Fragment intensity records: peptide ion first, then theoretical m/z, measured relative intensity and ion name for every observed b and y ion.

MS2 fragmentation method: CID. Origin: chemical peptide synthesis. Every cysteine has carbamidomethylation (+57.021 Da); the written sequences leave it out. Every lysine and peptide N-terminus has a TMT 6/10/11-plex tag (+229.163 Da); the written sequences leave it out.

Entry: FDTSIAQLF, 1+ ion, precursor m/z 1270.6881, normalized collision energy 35
377.239;50 [b(1)]
492.266;440 [b(2)]
593.313;160 [b(3)]
680.345;450 [b(4)]
793.429;599 [b(5)]
864.466;539 [b(6)]
894.457;10 [y(8)]
992.525;999 [b(7)]
1105.609;619 [b(8)]

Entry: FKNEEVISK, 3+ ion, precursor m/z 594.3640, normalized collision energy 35
367.752;31 [b(2)++]
376.276;124 [y(1)]
377.239;41 [b(1)]
424.773;51 [b(3)++]
463.308;391 [y(2)]
489.295;453 [b(4)++]
553.816;999 [b(5)++]
576.392;443 [y(3)]
603.350;463 [b(6)++]
659.892;350 [b(7)++]
675.460;247 [y(4)]
703.408;175 [b(8)++]
734.497;31 [b(2)]
804.503;247 [y(5)]
933.545;31 [y(6)]
977.582;10 [b(4)]
1047.588;31 [y(7)]
1106.625;10 [b(5)]
1205.693;21 [b(6)]
1318.777;21 [b(7)]

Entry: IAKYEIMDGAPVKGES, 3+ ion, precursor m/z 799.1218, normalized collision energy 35
343.254;10 [b(1)]
386.278;20 [b(3)++]
414.291;10 [b(2)]
423.250;20 [y(6)++]
467.810;20 [b(4)++]
532.331;180 [b(5)++]
588.873;170 [b(6)++]
649.372;30 [y(4)]
654.393;110 [b(7)++]
666.855;20 [y(11)++]
711.907;999 [b(8)++]
731.376;20 [y(12)++]
740.418;80 [b(9)++]
748.440;30 [y(5)]
771.549;200 [b(3)]
775.936;150 [b(10)++]
845.493;120 [y(6)]
873.997;10 [b(12)++]
916.530;20 [y(7)]
973.552;420 [y(8)]
991.537;10 [y(14)++]
1027.056;50 [y(15)++]
1063.655;10 [b(5)]
1081.137;10 [b(14)++]
1088.578;80 [y(9)]
1219.619;30 [y(10)]
1307.780;10 [b(7)]
1332.703;20 [y(11)]
1422.807;10 [b(8)]

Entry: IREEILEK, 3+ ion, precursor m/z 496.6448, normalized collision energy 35
188.642;10 [y(1)++]
250.181;70 [b(2)++]
309.705;50 [y(3)++]
314.703;190 [b(3)++]
343.254;50 [b(1)]
366.247;30 [y(4)++]
376.276;629 [y(1)]
379.224;999 [b(4)++]
435.766;270 [b(5)++]
492.308;70 [b(6)++]
505.318;619 [y(2)]
556.829;380 [b(7)++]
573.340;50 [y(7)++]
618.402;539 [y(3)]
731.486;350 [y(4)]
757.441;20 [b(4)]
860.529;50 [y(5)]
870.525;50 [b(5)]
983.609;30 [b(6)]
989.572;40 [y(6)]
1112.651;30 [b(7)]

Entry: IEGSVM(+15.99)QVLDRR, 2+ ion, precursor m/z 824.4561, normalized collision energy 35
331.220;672 [y(2)]
343.254;58 [b(1)]
472.297;269 [b(2)]
588.811;96 [y(10)++]
616.350;19 [b(4)]
653.333;19 [y(11)++]
715.419;77 [b(5)]
737.400;173 [b(11)++]
786.458;19 [y(6)]
862.454;19 [b(6)]
990.513;19 [b(7)]
1089.581;38 [b(8)]
1176.615;154 [y(10)]
1202.665;19 [b(9)]
1317.692;999 [b(10)]
1473.793;250 [b(11)]

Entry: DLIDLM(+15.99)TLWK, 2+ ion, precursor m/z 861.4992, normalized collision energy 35
345.197;222 [b(1)]
376.276;222 [y(1)]
458.281;222 [b(2)]
562.355;444 [y(2)]
571.365;222 [b(3)]
675.439;111 [y(3)]
686.392;999 [b(4)]
776.487;222 [y(4)]
799.476;222 [b(5)]
1036.606;444 [y(6)]
1151.633;222 [y(7)]
1160.643;111 [b(8)]

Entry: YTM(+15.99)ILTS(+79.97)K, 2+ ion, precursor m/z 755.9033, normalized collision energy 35
376.276;999 [y(1)]
393.234;260 [b(1)]
494.281;150 [b(2)]
543.274;140 [y(2)]
641.317;390 [b(3)]
644.322;250 [y(3)]
867.485;380 [b(5)]
870.490;130 [y(5)]
968.532;220 [b(6)]
1017.525;60 [y(6)]
1118.573;130 [y(7)]
1135.531;20 [b(7)]

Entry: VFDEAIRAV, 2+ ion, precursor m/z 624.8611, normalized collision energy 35
229.658;20 [y(4)++]
329.239;150 [b(1)]
345.224;30 [y(3)]
458.309;20 [y(4)]
476.307;60 [b(2)]
529.346;250 [y(5)]
530.803;380 [b(7)++]
566.322;140 [b(8)++]
591.334;999 [b(3)]
658.388;839 [y(6)]
720.377;240 [b(4)]
773.415;80 [y(7)]
791.414;280 [b(5)]
904.498;130 [b(6)]
920.484;230 [y(8)]

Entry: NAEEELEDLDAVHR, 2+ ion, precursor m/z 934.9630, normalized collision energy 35
312.178;20 [y(2)]
344.213;150 [b(1)]
411.246;20 [y(3)]
415.250;100 [b(2)]
482.283;939 [y(4)]
544.293;220 [b(3)]
597.310;70 [y(5)]
663.320;10 [y(11)++]
673.335;290 [b(4)]
710.394;839 [y(6)]
802.378;589 [b(5)]
825.421;260 [y(7)]
847.907;50 [b(13)++]
915.462;200 [b(6)]
954.464;100 [y(8)]
1044.505;290 [b(7)]
1067.548;270 [y(9)]
1159.532;999 [b(8)]
1196.591;170 [y(10)]
1272.616;90 [b(9)]
1325.633;150 [y(11)]
1387.643;749 [b(10)]
1454.676;60 [y(12)]
1458.680;130 [b(11)]
1525.713;120 [y(13)]
1557.748;160 [b(12)]
1694.807;160 [b(13)]

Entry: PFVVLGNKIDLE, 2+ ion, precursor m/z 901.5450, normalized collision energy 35
474.291;80 [b(2)]
565.835;10 [y(8)++]
573.360;170 [b(3)]
657.421;120 [b(8)++]
672.428;200 [b(4)]
713.963;160 [b(9)++]
771.476;999 [b(10)++]
785.512;150 [b(5)]
828.018;230 [b(11)++]
842.534;40 [b(6)]
846.513;40 [y(5)]
956.577;30 [b(7)]
960.556;30 [y(6)]
1017.578;210 [y(7)]
1130.662;150 [y(8)]
1229.730;140 [y(9)]
1328.799;50 [y(10)]
1475.867;10 [y(11)]

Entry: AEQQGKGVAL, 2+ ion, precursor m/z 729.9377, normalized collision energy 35
301.207;60 [b(1)]
430.250;150 [b(2)]
550.827;190 [b(6)++]
558.308;80 [b(3)]
579.338;240 [b(7)++]
579.838;110 [y(9)++]
628.872;999 [b(8)++]
664.390;919 [b(9)++]
686.367;100 [b(4)]
716.487;30 [y(5)]
743.389;30 [b(5)]
773.508;110 [y(6)]
901.567;60 [y(7)]
1029.625;120 [y(8)]
1100.646;20 [b(6)]
1158.668;70 [y(9)]